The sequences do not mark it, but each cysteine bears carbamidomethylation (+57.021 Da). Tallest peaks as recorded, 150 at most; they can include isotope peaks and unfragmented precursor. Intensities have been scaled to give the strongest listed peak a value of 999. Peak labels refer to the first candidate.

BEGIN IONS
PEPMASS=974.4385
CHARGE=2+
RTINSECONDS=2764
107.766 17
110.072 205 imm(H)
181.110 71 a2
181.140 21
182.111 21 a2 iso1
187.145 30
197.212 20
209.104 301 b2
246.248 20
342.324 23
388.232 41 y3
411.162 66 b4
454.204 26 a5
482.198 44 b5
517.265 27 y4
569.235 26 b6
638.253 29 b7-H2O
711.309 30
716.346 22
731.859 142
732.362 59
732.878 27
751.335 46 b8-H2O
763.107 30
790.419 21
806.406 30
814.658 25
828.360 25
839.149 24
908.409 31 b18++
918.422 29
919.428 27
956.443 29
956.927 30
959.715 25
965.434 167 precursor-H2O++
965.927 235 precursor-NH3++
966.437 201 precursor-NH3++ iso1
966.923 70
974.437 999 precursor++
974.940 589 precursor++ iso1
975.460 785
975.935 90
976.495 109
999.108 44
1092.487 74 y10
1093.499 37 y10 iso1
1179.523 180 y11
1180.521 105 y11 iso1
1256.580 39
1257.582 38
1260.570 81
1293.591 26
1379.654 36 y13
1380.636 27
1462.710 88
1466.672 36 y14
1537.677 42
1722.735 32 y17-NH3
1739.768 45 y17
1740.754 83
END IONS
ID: HASDASSISGSSNTEEVRN (confidence 99%)
Modified residues: none
Elemental formula: C75H122N26O35
Calculated mass: 1946.8566 Da
Error: +3.0 ppm
Share of listed intensity explained: 62%
Protein: Zinc finger and BTB domain-containing protein 24 (ZBTB24, O43167)
Organism: Homo sapiens

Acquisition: The sample is from Homo sapiens. Sample conditions: material: cultured cells; method: SILAC triplex (light, medium, heavy), Q Exactive HCD DDA; mixed cell types: embryonic stem cells, embryonic stem cell-derived MSC, bone marrow-derived MSC; extract: chromatin-bound protein fraction; fraction: 2. Acquired with HCD fragmentation.